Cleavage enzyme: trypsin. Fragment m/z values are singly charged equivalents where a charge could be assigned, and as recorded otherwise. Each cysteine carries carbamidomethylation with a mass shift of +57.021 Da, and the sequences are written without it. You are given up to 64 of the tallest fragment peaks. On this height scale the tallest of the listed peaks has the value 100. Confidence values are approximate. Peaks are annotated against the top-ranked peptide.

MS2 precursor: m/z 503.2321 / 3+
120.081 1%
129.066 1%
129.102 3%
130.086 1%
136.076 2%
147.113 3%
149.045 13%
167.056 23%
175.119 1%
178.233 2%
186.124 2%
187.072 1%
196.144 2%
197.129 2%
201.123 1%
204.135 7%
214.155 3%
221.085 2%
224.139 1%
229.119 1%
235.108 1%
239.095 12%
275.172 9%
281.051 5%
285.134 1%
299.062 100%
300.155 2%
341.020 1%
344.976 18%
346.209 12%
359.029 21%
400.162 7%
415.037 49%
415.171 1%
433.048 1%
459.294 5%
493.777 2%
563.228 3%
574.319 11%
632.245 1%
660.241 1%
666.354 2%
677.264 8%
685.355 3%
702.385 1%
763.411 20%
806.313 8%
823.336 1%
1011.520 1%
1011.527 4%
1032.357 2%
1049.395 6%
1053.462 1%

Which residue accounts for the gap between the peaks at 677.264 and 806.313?
The residue matching the gap of 129.049 is glutamate (E), residue mass 129.043.

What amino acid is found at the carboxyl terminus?
Lysine, written K.

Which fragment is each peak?
F immonium = 120.081, y1-H2O = 129.102, y1-NH3 = 130.086, Y immonium = 136.076, y1 = 147.113, y2-H2O = 186.124, y2 = 204.135, a2 = 235.108, y3 = 275.172, DLA internal = 300.155, y4 = 346.209, b3 = 400.162, HYN internal = 415.171, y5 = 459.294, b4 = 563.228, y6 = 574.319, b5-NH3 = 660.241, b5 = 677.264, y7-NH3 = 685.355, y7 = 702.385, b6 = 806.313, b8-NH3 = 1032.357, b8 = 1049.395

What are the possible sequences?
#1 DFHYNEQDLAAGK 0.99

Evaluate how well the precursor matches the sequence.
Against the calculated m/z of 503.2319, the error is +0.4 ppm.